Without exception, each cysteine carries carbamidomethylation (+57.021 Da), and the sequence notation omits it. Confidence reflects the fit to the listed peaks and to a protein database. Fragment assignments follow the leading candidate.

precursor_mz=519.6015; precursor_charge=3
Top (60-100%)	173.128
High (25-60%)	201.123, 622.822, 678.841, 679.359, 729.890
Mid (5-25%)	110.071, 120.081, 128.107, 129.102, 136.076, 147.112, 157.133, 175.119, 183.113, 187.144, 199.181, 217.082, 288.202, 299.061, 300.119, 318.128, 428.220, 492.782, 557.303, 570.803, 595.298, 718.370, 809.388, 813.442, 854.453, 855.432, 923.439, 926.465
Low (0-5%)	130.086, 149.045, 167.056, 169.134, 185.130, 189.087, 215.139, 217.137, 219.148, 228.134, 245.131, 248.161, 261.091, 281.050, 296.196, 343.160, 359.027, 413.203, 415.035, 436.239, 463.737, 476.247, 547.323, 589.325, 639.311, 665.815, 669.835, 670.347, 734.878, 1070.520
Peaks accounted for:
ion	m/z
y1	147.112
y2	248.161
y4	476.247
y5	589.325
y6	718.370
y7	855.432
y7^2	428.220
y8	926.465
y8^2	463.737
y10^2	570.803
y12^2	678.841
b2	201.123
y1-18	129.102
y1-17	130.086
y12-18^2	669.835
b2-18	183.113
a2	173.128
internal SET-18	300.119
internal SET	318.128
H immonium	110.071
Peptide candidates:
1. SLSETLAHELNNTK	firm
Molecular formula: C65H109N19O25
Explained intensity: 44%
Cleavages seen: 9 of 13
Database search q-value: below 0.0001
Precursor neutral mass: 1555.783 Da
Residues whose order the peaks leave open: S1-L2, S3-E4, T5-L6

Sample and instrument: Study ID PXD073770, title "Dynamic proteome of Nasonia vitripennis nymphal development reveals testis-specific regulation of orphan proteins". Organism of origin: Nasonia vitripennis. Peptides were produced with trypsin as the protease. Recorded on Q Exactive HF.